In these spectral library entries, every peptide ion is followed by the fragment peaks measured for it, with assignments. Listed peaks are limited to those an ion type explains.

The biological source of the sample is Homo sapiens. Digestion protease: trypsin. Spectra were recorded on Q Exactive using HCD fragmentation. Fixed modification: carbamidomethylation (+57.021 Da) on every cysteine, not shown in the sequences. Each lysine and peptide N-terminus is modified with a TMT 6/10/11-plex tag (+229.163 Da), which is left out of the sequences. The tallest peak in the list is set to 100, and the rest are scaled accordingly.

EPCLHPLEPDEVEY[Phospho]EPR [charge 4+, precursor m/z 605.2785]
102.055[60] E immonium
110.072[81] H immonium
136.075[14] Y immonium
175.119[32] y1
183.149[15] int PL-CO
211.144[13] int PL
213.087[11] int PD
216.042[33] Y(ph) immonium
230.170[8] cleaved tag
255.145[28] y2-NH3
272.171[76] y2
340.186[40] int PLE
359.213[32] b1
378.141[21] y5-H2O^2
433.722[92] b5^2
482.250[9] b6^2
538.791[43] b7^2
552.266[13] int PLEPD
603.313[100] b8^2
616.292[11] b3
644.242[67] y4
701.386[14] a4
709.353[43] b10^2
729.379[64] b4
755.271[38] y5-H2O
773.286[97] y5
773.870[24] b11^2
838.442[27] a5
866.439[63] b5
872.356[14] y6
Probability correct: 99%

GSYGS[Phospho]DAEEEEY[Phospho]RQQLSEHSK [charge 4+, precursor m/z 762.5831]
102.055[46] E immonium
110.072[92] H immonium
136.076[7] Y immonium
216.042[6] Y(ph) immonium
230.170[59] cleaved tag
267.109[4] int EH
287.192[4] b1
291.681[8] y3-H2O^2
300.687[28] y3^2
356.202[5] y4-H2O^2
374.223[22] b2
376.276[34] y1
408.725[6] y5^2
463.308[100] y2
537.286[20] b3
594.310[14] b4
600.367[25] y3
663.330[15] b5-H3PO4
778.356[67] b6-H3PO4
792.892[6] y10^2
816.437[23] y5
849.393[22] b7-H3PO4
876.333[6] b6
947.379[8] b7
978.432[21] b8-H3PO4
Probability correct: 99%